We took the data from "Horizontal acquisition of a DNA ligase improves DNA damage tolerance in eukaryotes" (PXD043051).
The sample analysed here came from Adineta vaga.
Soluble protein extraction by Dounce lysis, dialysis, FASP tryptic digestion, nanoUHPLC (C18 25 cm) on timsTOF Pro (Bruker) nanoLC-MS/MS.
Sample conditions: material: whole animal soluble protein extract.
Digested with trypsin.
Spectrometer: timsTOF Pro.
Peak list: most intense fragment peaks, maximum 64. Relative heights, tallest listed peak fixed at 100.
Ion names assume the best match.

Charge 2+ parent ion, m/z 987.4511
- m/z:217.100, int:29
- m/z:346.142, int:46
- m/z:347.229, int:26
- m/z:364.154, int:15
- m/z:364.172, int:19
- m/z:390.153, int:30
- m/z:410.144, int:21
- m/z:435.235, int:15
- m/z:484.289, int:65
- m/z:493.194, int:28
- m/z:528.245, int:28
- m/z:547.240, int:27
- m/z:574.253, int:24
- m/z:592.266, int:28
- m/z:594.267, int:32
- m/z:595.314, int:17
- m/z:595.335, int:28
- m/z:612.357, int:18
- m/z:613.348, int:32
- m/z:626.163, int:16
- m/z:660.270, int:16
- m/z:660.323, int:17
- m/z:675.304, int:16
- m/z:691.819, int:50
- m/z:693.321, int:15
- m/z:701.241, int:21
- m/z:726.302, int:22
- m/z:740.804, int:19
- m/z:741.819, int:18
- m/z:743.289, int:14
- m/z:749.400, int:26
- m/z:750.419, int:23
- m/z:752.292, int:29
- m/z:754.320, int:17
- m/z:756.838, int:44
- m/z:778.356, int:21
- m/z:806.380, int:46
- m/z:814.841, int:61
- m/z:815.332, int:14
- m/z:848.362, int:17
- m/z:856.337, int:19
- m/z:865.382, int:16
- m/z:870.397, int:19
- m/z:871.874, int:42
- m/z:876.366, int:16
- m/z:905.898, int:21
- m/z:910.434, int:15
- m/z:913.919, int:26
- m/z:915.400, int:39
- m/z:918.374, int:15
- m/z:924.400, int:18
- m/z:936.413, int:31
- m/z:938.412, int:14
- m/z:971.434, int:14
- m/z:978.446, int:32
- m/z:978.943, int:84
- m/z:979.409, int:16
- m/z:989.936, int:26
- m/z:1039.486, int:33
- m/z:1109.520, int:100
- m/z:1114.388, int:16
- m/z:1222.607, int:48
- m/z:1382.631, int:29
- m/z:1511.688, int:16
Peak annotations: 347.229 y3+; 484.289 y4+; 612.357 y5+; 749.400 y6+; 1109.520 y9+; 1222.607 y10+; 1382.631 y11+; 691.819 y11++; 1511.688 y12+; 870.397 y14++; 913.919 y15++; 364.154 b3+; 592.266 b5+; 752.292 b6+; 865.382 b7+; 936.413 b8+; 595.314 y5-NH3+; 217.100 b2-H2O+; 346.142 b3-H2O+; 574.253 b5-H2O+; 978.446 prec-H2O++; 978.943 prec-NH3++
Candidate sequences:
1) FSEVEC[+57.0215]LAEC[+57.0215]HQHLSK (prob. 0.99)
Modifications: carbamidomethylation on C6 and carbamidomethylation on C10
Chemical formula: C83H128N24O28S2
Monoisotopic mass: 1972.8771 Da
Matched intensity: 44%
Neutral mass: 1972.888 Da
Residues the ladder does not order: E9-C10, L14-K16